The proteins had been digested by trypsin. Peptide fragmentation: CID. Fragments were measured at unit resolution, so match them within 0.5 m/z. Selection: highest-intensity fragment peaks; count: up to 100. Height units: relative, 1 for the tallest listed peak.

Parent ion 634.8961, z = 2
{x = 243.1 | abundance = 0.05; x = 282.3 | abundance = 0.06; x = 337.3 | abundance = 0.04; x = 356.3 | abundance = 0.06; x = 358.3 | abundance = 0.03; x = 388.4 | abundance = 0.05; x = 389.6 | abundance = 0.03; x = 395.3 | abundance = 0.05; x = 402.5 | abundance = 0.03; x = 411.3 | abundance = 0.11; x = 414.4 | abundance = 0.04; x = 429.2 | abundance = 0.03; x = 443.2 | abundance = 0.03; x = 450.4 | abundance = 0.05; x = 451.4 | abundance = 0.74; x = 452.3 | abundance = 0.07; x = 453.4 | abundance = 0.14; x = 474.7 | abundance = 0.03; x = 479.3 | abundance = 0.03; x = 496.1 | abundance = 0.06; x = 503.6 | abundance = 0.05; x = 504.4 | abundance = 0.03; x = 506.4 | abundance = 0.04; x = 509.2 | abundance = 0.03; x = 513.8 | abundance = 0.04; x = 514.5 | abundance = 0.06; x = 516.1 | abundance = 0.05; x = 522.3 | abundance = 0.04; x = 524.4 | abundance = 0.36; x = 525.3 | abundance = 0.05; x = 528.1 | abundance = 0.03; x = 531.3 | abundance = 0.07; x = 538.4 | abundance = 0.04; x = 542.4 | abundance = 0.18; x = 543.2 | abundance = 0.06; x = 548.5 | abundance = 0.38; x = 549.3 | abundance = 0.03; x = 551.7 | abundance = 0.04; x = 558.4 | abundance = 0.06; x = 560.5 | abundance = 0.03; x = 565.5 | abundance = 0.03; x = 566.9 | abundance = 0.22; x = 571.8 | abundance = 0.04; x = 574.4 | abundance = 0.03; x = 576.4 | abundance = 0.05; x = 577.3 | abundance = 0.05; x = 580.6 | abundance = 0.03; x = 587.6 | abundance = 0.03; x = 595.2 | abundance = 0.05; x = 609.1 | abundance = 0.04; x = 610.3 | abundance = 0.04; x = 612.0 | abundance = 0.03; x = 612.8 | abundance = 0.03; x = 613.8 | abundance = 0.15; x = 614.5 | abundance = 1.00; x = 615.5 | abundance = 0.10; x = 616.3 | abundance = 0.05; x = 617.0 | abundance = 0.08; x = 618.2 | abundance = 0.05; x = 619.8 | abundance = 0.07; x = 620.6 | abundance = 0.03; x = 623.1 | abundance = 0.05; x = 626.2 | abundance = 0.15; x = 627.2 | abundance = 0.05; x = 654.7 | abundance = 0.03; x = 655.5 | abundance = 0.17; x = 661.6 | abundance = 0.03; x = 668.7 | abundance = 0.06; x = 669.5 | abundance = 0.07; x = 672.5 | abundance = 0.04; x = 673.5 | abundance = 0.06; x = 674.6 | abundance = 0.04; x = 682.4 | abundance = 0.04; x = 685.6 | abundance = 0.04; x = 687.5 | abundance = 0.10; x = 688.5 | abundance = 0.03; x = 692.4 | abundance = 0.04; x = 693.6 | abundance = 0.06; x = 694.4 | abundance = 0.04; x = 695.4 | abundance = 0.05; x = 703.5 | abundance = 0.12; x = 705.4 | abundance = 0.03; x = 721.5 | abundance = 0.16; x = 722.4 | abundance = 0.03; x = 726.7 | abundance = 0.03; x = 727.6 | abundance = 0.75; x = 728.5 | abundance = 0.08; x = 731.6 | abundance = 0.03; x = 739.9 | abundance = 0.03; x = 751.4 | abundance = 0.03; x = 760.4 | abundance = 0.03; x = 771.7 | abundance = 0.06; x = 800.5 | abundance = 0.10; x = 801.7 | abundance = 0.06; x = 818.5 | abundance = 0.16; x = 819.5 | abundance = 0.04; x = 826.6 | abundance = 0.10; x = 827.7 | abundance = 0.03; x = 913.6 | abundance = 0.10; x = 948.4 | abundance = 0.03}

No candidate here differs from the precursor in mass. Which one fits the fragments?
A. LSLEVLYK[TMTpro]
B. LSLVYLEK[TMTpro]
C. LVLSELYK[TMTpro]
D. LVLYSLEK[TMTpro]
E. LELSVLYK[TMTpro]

E - LELSVLYK[TMTpro].

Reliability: 99%
Peak assignments: 243.1 -> b2; 356.3 -> b3; 451.4 -> y1; 452.3 -> y1 13C; 524.4 -> b5-18; 525.3 -> b5-18 13C; 542.4 -> b5; 614.5 -> y2; 615.5 -> y2 13C; 626.2 -> precursor-18^2; 655.5 -> b6; 727.6 -> y3; 728.5 -> y3 13C; 800.5 -> b7-18; 818.5 -> b7; 819.5 -> b7 13C; 826.6 -> y4; 827.7 -> y4 13C; 913.6 -> y5